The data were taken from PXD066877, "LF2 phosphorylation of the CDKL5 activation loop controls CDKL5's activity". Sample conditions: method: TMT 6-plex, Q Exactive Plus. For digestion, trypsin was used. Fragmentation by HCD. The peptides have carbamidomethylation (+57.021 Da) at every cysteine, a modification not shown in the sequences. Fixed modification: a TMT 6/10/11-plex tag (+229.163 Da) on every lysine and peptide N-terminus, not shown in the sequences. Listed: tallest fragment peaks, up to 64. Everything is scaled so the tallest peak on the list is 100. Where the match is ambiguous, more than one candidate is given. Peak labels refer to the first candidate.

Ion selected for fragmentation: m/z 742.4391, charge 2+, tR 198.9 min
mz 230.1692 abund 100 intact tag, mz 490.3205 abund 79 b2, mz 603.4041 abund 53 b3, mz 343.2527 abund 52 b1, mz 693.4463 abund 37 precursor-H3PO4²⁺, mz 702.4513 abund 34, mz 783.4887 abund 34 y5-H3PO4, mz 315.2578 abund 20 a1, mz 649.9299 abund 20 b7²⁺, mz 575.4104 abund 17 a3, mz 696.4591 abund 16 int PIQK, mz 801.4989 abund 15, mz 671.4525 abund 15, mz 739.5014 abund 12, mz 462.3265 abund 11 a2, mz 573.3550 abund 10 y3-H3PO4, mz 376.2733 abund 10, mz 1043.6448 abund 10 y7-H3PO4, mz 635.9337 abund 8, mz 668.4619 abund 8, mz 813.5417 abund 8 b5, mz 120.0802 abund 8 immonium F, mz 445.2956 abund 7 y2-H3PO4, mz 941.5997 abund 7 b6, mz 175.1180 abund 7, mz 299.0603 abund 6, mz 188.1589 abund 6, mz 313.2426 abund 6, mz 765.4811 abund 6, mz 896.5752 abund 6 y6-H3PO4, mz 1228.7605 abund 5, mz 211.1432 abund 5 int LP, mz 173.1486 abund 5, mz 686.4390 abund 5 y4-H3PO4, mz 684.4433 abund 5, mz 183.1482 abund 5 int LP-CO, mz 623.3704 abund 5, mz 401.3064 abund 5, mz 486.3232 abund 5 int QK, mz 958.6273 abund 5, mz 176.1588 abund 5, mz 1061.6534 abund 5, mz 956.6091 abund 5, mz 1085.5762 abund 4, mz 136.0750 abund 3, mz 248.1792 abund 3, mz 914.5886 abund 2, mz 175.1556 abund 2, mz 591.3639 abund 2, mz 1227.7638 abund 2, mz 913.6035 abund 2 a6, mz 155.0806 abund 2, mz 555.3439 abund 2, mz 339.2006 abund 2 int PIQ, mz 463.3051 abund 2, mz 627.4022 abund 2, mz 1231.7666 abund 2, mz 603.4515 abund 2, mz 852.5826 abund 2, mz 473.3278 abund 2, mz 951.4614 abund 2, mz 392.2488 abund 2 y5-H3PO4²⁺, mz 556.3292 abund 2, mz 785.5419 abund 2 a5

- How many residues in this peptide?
  It has 8 residues.

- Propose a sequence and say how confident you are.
  LFLPIQKS[+79.9663]
Reliability: 99%
Alternative assignments: nothing close

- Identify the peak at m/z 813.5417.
  Peak at m/z 813.5417, assigned b5: the first 5 residues (LFLPI), charge 1+.

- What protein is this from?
  Cilia- and flagella-associated protein 20 (CFAP20, A8IU92), residues 183 to 190.